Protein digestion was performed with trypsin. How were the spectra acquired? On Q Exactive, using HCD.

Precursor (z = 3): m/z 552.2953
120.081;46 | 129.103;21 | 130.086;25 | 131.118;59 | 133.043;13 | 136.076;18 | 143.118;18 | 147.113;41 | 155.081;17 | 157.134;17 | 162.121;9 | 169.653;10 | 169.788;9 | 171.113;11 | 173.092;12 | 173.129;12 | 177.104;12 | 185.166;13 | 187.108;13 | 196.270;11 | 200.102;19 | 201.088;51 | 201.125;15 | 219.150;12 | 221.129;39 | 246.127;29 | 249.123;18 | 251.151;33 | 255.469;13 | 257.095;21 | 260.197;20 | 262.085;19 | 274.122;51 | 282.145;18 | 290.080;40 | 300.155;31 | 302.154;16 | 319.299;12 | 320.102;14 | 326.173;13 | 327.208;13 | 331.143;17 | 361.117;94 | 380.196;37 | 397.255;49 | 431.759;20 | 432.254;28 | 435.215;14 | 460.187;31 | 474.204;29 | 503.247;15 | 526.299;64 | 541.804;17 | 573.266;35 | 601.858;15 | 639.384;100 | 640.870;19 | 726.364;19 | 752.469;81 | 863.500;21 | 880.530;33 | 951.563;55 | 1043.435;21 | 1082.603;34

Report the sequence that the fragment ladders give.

For precursor m/z 552.2953 and charge 3+: neutral mass 1653.864 Da.

y ions in order from the C-terminus, measured from water plus a proton (19.018):
y1 147.113: +128.095 = K
y2 260.197: +113.084 = L/I
y3 397.255: +137.058 = H
y4 526.299: +129.044 = E
y5 639.384: +113.085 = L/I
y6 752.469: +113.085 = L/I
y7 880.530: +128.061 = Q
y8 951.563: +71.033 = A
y9 1082.603: +131.040 = M
Gap from the last y ion to MH+: 572.27 = a gap of unknown composition

b series, reading in from the N-terminus, initial value a proton (1.007):
b2 274.122: +273.115 = perhaps C(+57.02) + L/I, or S + W (order unknown)
b4 474.204: +200.082 = perhaps A + E (order unknown)
b5 573.266: +99.062 = V

Result: (273.115 Da)(200.082 Da)VMAQLLEHLK, incomplete where a mass is shown. Read L as L or I.

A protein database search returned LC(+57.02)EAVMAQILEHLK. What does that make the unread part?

The gap of 273.115 is LC(+57.02), calculated 273.115.
The gap of 200.082 is EA, calculated 200.080.
Its calculated mass is 1653.858 Da, and the precursor gives 1653.864.

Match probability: 99%
Fragment annotation: 129.103 (y1-H2O); 130.086 (y1-NH3); 133.043 (C(cam) immonium); 143.118 (int. AV-CO); 147.113 (y1); 171.113 (int. AV); 173.092 (int. EA-CO); 200.102 (int. AQ); 201.088 (int. EA); 246.127 (a2); 251.151 (int. HL); 260.197 (y2); 262.085 (int. C(+57.02)E-CO); 274.122 (b2); 282.145 (int. EAV-H2O); 290.080 (int. C(+57.02)E); 300.155 (int. EAV); 302.154 (int. AVM); 331.143 (int. MAQ); 361.117 (int. C(+57.02)EA); 380.196 (int. LEH); 397.255 (y3); 431.759 (y7-H2O++); 432.254 (y7-NH3++); 460.187 (int. C(+57.02)EAV); 474.204 (b4); 526.299 (y4); 541.804 (y9++); 573.266 (b5); 639.384 (y5); 752.469 (y6); 863.500 (y7-NH3); 880.530 (y7); 951.563 (y8); 1082.603 (y9)